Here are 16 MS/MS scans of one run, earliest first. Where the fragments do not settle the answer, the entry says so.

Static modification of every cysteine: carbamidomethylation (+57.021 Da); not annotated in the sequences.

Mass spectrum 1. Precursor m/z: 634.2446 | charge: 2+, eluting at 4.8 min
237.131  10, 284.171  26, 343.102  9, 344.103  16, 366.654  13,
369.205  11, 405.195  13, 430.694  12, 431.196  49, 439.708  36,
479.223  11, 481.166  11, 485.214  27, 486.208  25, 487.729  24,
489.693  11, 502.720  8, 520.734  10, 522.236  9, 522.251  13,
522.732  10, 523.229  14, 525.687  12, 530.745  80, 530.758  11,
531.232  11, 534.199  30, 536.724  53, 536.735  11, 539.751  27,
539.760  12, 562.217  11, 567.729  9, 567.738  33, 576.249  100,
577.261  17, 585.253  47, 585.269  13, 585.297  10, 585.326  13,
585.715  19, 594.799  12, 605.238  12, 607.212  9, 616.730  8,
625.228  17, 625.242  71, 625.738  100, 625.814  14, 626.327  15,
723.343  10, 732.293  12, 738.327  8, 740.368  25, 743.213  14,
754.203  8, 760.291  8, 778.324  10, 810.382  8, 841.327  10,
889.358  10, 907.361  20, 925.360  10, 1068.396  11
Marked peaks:
284.17,y2 +HK
626.33,y5 +ENV
740.37,y6 +N
907.36,y7 +S[+79.9663]
534.20,y8^2+ +C
723.34,y6-17
889.36,y7-18
405.20,y7-98^2+
485.21,y8-98^2+
525.69,y8-17^2+
520.73,y9-98^2+
343.10,b3-18
585.25,precursor-98^2+
625.24,precursor-18^2+
625.74,precursor-17^2+
Candidate: EACS[+79.9663]NENVHK (0.99)
Mods: phosphorylation on S4 | Protein: RNA-binding protein FXR2 (FXR2, P51116) | Order not fixed by the main ion series: E1-A2, E6-V8, H9-K10

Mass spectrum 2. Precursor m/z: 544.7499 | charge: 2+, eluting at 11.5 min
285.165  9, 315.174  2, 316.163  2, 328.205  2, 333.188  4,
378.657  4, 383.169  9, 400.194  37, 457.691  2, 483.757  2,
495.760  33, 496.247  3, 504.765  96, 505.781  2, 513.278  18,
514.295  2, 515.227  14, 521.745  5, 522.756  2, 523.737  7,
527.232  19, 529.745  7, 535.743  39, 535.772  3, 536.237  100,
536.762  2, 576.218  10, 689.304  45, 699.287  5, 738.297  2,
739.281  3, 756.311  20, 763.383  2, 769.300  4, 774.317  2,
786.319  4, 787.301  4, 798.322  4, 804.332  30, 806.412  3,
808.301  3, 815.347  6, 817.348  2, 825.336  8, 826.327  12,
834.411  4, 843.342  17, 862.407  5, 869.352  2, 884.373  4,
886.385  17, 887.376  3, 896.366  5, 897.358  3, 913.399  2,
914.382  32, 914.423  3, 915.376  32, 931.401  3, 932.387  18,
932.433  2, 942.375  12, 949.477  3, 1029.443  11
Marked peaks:
333.19,y3 +SAR
576.22,y4 +Y[+79.9663]
689.30,y5 +L
804.33,y6 +D
932.39,y7 +Q
285.17,b2 +RQ
400.19,b3 +D
513.28,b4 +L
756.31,b5 +Y[+79.9663]
378.66,b5^2+
843.34,b6 +S
914.38,b7 +A
457.69,b7^2+
315.17,y3-18
316.16,y3-17
786.32,y6-18
787.30,y6-17
915.38,y7-17
383.17,b3-17
496.25,b4-17
738.30,b5-18
739.28,b5-17
825.34,b6-18
826.33,b6-17
896.37,b7-18
897.36,b7-17
815.35,a6
886.39,a7
495.76,precursor-98^2+
535.74,precursor-18^2+
536.24,precursor-17^2+
Candidate: RQDLY[+79.9663]SAR (0.99)
Mods: phosphorylation on Y5 | Protein: U4/U6.U5 tri-snRNP-associated protein 1 (SART1, O43290) | Order not fixed by the main ion series: none

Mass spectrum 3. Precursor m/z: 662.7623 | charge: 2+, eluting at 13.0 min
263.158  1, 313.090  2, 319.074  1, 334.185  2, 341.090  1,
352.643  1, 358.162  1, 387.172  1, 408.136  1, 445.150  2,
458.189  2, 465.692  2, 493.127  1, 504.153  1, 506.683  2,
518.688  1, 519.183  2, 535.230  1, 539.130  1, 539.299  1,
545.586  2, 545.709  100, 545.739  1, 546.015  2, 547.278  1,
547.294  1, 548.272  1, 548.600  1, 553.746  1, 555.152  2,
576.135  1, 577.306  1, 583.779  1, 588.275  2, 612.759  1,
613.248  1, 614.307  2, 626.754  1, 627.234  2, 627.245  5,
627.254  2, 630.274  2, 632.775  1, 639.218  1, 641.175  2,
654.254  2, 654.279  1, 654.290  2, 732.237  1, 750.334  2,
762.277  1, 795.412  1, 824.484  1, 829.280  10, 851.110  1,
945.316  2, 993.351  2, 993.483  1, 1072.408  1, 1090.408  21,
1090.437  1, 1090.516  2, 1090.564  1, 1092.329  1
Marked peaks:
535.23,y5
750.33,y7 +SQ
993.35,y8 +Y[+79.9663]
1090.41,y9 +P
545.71,y9^2+
627.25,y10^2+ +Y
1072.41,y9-18
654.25,precursor-17^2+
341.09,internal PY[+79.9663]
504.15,internal YPY[+79.9663]
Candidate: AYPY[+79.9663]SQTGDDK (0.99)
Mods: phosphorylation on Y4 | Protein: CCAAT/enhancer-binding protein zeta (CEBPZ, Q03701) | Order not fixed by the main ion series: S5-Q6, T7-K11

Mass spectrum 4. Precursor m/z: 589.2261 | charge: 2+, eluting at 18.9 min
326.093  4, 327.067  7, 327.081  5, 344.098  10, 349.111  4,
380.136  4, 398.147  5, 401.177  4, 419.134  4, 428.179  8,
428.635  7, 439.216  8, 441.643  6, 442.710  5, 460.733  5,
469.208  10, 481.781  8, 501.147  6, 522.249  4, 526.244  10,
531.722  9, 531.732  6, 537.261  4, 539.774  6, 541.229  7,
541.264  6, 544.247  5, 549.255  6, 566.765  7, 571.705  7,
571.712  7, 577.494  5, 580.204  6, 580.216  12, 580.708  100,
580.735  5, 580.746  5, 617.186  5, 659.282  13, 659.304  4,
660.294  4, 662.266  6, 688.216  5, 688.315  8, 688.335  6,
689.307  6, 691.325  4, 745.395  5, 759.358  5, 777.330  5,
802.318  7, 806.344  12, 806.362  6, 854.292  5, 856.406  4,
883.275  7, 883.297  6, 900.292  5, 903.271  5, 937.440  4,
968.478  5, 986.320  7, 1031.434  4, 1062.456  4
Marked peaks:
544.25,y4
659.28,y5 +D
806.34,y6 +F
900.29,b6
526.24,y4-18
501.15,b3-18
883.28,b6-17
441.64,b6-18^2+
344.10,a2
580.22,precursor-18^2+
580.71,precursor-17^2+
380.14,internal EHM-18
398.15,internal EHM
Candidate: QY[+79.9663]FDEHMK (0.99)
Mods: phosphorylation on Y2 | Order not fixed by the main ion series: Q1-Y2, E5-H6, M7-K8

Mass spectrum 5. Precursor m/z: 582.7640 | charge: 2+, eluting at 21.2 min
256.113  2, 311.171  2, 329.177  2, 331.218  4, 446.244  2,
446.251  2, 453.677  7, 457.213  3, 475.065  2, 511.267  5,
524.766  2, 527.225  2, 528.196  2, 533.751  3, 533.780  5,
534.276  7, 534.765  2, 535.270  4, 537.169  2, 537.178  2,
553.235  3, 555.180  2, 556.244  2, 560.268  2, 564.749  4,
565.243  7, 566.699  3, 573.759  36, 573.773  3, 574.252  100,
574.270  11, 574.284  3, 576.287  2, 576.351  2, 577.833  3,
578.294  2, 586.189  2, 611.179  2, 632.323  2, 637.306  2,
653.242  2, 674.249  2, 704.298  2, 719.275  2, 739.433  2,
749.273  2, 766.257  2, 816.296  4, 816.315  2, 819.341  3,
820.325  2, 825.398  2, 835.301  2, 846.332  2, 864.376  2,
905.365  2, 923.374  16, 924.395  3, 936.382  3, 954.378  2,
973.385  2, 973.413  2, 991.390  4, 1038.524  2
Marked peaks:
331.22,y2 +RR
446.24,y3 +D
923.37,y6 +SY[+79.9663]F
329.18,b3 +QLS
719.28,b5 +Y[+79.9663]F
576.29,y4-17
905.37,y6-18
453.68,y6-17^2+
311.17,b3-18
555.18,b4-17
816.30,b6-18
573.76,precursor-18^2+
574.25,precursor-17^2+
Candidate: QLSY[+79.9663]FDRR (0.95)
Mods: phosphorylation on Y4 | Protein: Tight junction protein 1 (TJP1, Q07157) | Order not fixed by the main ion series: Q1-L2, Y4-F5

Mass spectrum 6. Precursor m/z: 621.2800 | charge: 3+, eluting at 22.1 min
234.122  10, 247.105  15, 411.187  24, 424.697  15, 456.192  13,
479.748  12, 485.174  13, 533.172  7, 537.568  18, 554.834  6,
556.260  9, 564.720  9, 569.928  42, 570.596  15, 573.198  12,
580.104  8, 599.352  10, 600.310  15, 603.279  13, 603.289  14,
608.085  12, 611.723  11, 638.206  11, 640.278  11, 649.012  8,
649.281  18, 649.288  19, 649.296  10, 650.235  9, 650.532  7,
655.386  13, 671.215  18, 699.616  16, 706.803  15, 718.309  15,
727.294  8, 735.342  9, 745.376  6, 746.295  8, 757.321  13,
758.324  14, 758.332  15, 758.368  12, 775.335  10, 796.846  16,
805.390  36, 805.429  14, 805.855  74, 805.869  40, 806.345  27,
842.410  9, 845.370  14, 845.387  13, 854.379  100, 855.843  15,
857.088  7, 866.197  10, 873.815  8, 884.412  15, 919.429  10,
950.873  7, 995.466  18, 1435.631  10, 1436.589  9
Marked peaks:
533.17,y3 +Y[+79.9663]DR
727.29,y5 +PP
649.29,y10^2+
706.80,y11^2+ +D
757.32,y12^2+ +T
805.86,y13^2+ +P
537.57,y13^3+
854.38,y14^2+ +P
640.28,y10-18^2+
796.85,y13-18^2+
845.37,y14-18^2+
234.12,b3-18
411.19,internal PPTD
Candidate: GPPPTDPYGRPPPY[+79.9663]DR (0.80) or GPPPTDPY[+79.9663]GRPPPYDR (0.10)
Positional isomers that this scan does not fully resolve.
Protein: Cleavage and polyadenylation specificity factor subunit 6 (CPSF6, Q16630)

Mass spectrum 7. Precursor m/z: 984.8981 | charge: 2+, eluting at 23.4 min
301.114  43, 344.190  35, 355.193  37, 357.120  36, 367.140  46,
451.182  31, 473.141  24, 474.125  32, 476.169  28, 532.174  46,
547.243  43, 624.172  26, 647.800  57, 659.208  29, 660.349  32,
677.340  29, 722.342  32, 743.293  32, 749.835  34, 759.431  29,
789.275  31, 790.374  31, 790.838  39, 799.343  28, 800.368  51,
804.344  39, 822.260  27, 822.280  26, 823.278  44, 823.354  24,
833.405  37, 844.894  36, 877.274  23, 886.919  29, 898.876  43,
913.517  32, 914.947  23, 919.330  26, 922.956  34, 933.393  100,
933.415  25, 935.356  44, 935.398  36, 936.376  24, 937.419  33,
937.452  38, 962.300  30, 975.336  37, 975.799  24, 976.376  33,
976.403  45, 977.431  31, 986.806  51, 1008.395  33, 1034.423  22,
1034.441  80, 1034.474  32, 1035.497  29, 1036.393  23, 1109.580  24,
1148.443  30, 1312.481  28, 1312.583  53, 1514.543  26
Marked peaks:
547.24,y4
804.34,y6 +QE
933.39,y7 +E
1034.44,y8 +T
799.34,y13^2+
473.14,b3 +Y[+79.9663]QT
659.21,b5 +GE
822.28,b6 +Y
935.36,b7 +L
1036.39,b8 +T
790.84,y13-17^2+
976.38,precursor-17^2+
451.18,internal TGEY
Candidate: Y[+79.9663]QTGEYLTEQEDEQR (0.95) or YQTGEY[+79.9663]LTEQEDEQR (0.05)
Positional isomers that this scan does not fully resolve.
Mods: phosphorylation on Y1 | Protein: BCL-6 corepressor-like protein 1 (BCORL1, Q5H9F3) | Order not fixed by the main ion series: Y1-Q2, G4-E5, Q10-E11, D12-R15

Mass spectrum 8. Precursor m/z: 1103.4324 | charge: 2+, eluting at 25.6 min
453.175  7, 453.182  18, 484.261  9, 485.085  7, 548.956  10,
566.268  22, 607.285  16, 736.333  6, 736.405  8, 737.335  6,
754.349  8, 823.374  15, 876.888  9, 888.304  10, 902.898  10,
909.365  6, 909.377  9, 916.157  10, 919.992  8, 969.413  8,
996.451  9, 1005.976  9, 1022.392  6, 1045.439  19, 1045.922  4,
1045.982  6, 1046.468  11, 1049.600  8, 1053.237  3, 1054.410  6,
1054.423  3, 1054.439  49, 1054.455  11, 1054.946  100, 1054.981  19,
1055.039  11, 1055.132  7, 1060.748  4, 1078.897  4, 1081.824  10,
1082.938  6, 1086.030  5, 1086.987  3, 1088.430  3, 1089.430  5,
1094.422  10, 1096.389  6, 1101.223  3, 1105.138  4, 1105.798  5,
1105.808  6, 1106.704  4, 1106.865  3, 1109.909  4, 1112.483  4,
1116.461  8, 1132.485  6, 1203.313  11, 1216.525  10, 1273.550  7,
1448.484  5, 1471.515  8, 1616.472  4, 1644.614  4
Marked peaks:
607.29,y5
736.33,y6 +E
453.18,b4
566.27,b5 +I
754.35,b7 +TS
737.34,b7-17
823.37,b8-98
1054.44,precursor-98^2+
1094.42,precursor-18^2+
1054.95,precursor-98^2+ isotope
Candidate: HNSNITSS[+79.9663]PLS[+79.9663]GDENNMTK (0.85)
Mods: phosphorylation on S8 and phosphorylation on S11 | Protein: Rho GTPase-activating protein 11A (ARHGAP11A, Q6P4F7) | Order not fixed by the main ion series: H1-N4, T6-S7, S8-D13, N15-K19

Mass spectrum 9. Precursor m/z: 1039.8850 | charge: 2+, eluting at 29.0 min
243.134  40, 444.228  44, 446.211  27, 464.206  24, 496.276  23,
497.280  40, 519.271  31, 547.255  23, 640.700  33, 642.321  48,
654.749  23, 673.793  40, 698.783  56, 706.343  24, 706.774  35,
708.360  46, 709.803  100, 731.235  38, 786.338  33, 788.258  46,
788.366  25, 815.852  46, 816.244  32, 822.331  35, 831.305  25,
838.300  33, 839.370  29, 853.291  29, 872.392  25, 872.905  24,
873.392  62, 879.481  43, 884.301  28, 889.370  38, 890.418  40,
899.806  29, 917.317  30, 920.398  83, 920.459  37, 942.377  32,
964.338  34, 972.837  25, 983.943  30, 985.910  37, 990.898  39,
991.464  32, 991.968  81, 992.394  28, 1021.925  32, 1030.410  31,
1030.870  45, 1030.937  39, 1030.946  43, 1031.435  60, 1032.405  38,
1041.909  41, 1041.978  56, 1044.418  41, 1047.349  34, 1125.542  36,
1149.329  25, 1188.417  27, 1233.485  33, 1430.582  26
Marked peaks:
1032.41,y8
446.21,b4
547.26,b5 +T
1047.35,b9
990.90,precursor-98^2+
1030.87,precursor-18^2+
Candidate: KMADTSS[+79.9663]MDEDFESDYK (0.25) or KMADTS[+79.9663]SMDEDFESDYK (0.25) or KMADTSSMDEDFESDY[+79.9663]K (0.05)
Positional isomers that this scan does not fully resolve.

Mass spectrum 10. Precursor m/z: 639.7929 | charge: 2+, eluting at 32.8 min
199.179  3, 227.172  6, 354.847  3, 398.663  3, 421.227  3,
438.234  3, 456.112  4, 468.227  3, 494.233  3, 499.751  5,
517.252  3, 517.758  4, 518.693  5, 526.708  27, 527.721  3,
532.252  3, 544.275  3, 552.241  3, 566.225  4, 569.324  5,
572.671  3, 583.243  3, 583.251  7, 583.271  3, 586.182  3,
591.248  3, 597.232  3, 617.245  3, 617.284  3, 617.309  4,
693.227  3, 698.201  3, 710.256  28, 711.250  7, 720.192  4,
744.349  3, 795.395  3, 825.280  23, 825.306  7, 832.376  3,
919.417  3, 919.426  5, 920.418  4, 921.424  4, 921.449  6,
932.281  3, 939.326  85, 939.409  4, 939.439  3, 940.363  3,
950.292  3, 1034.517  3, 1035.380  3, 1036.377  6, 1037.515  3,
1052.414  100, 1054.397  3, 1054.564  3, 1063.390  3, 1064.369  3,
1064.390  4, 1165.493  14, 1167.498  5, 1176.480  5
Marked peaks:
710.26,y4
825.28,y5 +D
939.33,y6 +N
1052.41,y7 +L
526.71,y7^2+
1165.49,y8 +L
583.25,y8^2+
569.32,b5
693.23,y4-17
1035.38,y7-17
199.18,a2
Candidate: ILLNDY[+79.9663]EYR (0.50) or ILLNDYEY[+79.9663]R (0.50)
Positional isomers that this scan does not fully resolve.
Protein: Afadin- and alpha-actinin-binding protein (SSX2IP, Q9Y2D8)

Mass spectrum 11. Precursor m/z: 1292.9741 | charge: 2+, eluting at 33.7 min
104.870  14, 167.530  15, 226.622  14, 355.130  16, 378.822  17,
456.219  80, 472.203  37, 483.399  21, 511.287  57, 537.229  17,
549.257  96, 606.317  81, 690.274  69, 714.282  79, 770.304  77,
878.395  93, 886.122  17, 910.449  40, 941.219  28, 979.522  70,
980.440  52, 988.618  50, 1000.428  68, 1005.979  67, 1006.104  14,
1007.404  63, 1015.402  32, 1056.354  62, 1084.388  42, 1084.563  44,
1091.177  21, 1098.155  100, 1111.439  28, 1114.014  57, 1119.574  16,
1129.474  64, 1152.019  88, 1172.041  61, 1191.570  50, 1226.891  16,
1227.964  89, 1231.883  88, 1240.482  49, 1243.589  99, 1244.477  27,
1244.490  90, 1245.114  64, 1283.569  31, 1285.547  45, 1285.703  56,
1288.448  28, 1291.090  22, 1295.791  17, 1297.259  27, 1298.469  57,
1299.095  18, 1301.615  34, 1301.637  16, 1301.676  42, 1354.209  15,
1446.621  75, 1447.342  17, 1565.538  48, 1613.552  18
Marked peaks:
770.30,y6
1111.44,y9 +PDE
1240.48,y10 +E
1288.45,b10
Candidate: TVIEY[+79.9663]Y[+79.9663]SASNGEPDEDAYDMR (0.15) or TVIEYY[+79.9663]SAS[+79.9663]NGEPDEDAYDMR (0.10) or TVIEYY[+79.9663]S[+79.9663]ASNGEPDEDAYDMR (0.10) or T[+79.9663]VIEY[+79.9663]YSASNGEPDEDAYDMR (0.10)
Positional isomers that this scan does not fully resolve.

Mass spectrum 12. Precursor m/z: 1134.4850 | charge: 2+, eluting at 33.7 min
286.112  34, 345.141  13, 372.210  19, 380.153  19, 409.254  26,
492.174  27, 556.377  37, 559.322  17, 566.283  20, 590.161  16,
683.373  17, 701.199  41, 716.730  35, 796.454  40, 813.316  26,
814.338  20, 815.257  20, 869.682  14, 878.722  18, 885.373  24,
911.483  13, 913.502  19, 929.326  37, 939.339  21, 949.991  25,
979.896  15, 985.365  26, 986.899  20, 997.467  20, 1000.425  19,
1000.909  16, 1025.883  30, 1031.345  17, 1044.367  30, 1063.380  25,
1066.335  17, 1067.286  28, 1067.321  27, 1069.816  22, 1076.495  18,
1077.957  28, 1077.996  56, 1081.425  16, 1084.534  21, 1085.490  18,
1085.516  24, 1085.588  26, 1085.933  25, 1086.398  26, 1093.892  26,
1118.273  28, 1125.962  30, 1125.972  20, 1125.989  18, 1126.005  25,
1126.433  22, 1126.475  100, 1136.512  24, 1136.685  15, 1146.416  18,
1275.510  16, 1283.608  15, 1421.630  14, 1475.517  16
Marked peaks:
813.32,y7
985.37,y9 +GD
683.37,b6
796.45,b7 +L
911.48,b8 +D
1283.61,b11 +EQD
1085.49,precursor-98^2+
1125.97,precursor-17^2+
Candidate: QLALEQLDEQDGDAEQS[+79.9663]NGK (0.85)
Mods: phosphorylation on S17 | Protein: Ubiquitin carboxyl-terminal hydrolase 48 (USP48, Q86UV5) | Order not fixed by the main ion series: Q1-Q6, E9-D11, G12-D13, A14-K20

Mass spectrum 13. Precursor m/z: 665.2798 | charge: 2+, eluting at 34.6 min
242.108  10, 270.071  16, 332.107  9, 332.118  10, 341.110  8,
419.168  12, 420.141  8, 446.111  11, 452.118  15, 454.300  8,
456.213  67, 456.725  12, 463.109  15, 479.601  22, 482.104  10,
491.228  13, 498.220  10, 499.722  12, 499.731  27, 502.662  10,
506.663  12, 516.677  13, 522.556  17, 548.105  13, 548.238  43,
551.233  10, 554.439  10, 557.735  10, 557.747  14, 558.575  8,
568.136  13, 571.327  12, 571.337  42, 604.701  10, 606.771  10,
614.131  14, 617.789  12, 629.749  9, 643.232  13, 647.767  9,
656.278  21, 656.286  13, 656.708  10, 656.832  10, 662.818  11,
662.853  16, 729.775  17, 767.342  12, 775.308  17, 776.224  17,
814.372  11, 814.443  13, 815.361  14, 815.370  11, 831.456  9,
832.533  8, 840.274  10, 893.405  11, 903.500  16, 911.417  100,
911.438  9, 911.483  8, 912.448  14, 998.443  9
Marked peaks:
571.34,y4
814.37,y5 +Y[+79.9663]
911.42,y6 +P
456.21,y6^2+
998.44,y7 +S
499.73,y7^2+
332.11,b3 +DTD
548.24,y8-18^2+
656.28,precursor-18^2+
815.37,y5 isotope
Candidate: DTDSPY[+79.9663]PLWR (0.90)
Mods: phosphorylation on Y6 | Protein: Homeodomain-interacting protein kinase 2 (HIPK2, Q9H2X6) | Order not fixed by the main ion series: D1-D3, P7-R10

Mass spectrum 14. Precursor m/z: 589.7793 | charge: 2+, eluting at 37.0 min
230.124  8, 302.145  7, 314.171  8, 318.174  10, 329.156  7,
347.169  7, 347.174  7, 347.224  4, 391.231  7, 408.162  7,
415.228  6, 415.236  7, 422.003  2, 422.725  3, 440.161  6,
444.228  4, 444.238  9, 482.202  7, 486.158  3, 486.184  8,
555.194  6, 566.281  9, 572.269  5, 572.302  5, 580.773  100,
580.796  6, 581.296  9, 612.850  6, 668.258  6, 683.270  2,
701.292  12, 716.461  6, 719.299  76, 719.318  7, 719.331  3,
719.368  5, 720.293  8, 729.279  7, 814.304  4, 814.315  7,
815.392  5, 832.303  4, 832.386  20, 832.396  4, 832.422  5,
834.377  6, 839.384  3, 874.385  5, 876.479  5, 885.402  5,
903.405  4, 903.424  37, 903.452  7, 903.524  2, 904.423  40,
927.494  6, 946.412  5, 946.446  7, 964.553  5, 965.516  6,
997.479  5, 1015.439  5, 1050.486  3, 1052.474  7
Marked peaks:
347.22,y3 +ISK
719.30,y5 +EY[+79.9663]
832.39,y6 +I
903.42,y7 +A
1050.49,y8 +F
347.17,b3 +QFA
701.29,y5-18
885.40,y7-18
329.16,b3-18
572.27,b5-17
814.32,b6-18
580.77,precursor-18^2+
314.17,internal AIE
904.42,y7 isotope
Candidate: QFAIEY[+79.9663]ISK (0.99)
Mods: phosphorylation on Y6 | Protein: Ligand-dependent nuclear receptor corepressor-like protein (LCORL, Q8N3X6) | Order not fixed by the main ion series: E5-Y6, I7-K9

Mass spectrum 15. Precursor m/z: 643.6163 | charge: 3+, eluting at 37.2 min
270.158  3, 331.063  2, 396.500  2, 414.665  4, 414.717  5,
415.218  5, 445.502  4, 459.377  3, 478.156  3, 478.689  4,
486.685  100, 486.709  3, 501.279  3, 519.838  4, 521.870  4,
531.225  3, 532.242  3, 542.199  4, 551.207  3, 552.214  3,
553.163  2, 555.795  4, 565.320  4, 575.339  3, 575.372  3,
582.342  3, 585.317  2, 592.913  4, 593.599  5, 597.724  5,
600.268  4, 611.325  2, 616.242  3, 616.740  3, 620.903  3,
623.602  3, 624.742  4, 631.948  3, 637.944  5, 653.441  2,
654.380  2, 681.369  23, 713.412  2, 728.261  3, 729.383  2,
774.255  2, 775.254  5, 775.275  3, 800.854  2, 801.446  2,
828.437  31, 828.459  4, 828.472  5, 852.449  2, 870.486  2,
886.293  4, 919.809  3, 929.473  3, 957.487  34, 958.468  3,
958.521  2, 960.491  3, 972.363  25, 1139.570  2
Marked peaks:
774.26,y4
972.36,y6 +PT
486.69,y6^2+
551.21,y7^2+ +E
624.74,y8^2+ +F
681.37,b7
828.44,b8 +F
414.72,b8^2+
957.49,b9 +E
542.20,y7-18^2+
637.94,precursor-17^3+
415.22,b8^2+ isotope
Candidate: DIRPGAAFEPTY[+79.9663]IY[+79.9663]R (0.90)
Mods: phosphorylation on Y12 and phosphorylation on Y14 | Protein: Ubiquitin carboxyl-terminal hydrolase 10 (USP10, Q14694) | Order not fixed by the main ion series: D1-A7, P10-T11, Y12-R15

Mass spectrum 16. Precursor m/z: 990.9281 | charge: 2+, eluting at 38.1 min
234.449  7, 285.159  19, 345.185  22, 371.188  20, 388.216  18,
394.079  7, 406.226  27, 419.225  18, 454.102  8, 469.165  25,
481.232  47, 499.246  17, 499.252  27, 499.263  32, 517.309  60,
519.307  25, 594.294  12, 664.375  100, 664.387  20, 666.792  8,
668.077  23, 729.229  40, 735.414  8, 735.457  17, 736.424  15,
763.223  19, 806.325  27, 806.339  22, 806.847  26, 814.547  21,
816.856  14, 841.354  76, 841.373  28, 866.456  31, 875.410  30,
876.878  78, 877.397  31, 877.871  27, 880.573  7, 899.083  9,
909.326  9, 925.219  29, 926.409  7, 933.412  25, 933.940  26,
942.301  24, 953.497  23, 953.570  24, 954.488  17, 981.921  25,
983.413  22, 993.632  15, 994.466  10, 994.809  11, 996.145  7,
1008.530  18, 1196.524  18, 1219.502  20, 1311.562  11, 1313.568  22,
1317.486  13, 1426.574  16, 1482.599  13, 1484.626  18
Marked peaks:
517.31,y4
664.38,y5 +F
735.41,y6 +A
866.46,y7 +M
953.50,y8 +S
1196.52,y9 +Y[+79.9663]
1311.56,y10 +D
1482.60,y12 +GN
841.35,y14^2+ +AQ
876.88,y15^2+ +A
926.41,y16^2+ +V
371.19,b4
499.25,b5 +Q
1317.49,b12
481.23,b5-18
981.92,precursor-18^2+
Candidate: EVAAQGNDY[+79.9663]SMAFLTQR (0.99)
Mods: phosphorylation on Y9 | Protein: E1A-binding protein p400 (EP400, Q96L91) | Order not fixed by the main ion series: G6-N7, L14-R17

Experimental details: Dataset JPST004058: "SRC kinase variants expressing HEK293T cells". The sample derives from Homo sapiens. The sample: strain: HEK293T; material: cell lysate; extract: TiO2 phosphopeptide enrichment. Proteins were digested with trypsin.